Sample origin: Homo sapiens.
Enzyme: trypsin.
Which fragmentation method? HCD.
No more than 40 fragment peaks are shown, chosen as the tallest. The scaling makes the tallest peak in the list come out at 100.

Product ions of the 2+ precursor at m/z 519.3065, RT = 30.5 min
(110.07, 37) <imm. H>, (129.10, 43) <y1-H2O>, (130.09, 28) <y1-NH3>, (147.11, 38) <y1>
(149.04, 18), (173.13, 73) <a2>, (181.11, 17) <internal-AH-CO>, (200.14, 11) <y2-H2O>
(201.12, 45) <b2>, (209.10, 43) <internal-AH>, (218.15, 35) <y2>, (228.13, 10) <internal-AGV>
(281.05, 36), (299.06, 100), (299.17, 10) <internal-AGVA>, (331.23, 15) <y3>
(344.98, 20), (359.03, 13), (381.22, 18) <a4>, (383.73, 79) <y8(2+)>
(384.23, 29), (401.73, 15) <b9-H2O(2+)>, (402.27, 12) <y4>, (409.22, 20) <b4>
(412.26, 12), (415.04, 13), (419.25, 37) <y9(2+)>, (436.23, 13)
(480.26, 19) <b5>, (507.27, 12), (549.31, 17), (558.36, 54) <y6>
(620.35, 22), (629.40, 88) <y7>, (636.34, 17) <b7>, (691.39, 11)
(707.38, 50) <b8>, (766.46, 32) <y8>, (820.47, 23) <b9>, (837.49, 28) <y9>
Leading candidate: SLAHAGVALAK
Chance of being right: 0.99
Chemical formula: C46H80N14O13
Calculated mass: 1036.6029 Da
Precursor error: -4.3 ppm
Share of listed intensity explained: 74%
From protein: Mitogen-activated protein kinase kinase kinase 14 (MAP3K14, Q99558)
Location: 153-163
Organism: Homo sapiens
Order not fixed by the main ion series: S1-L2, G6-V7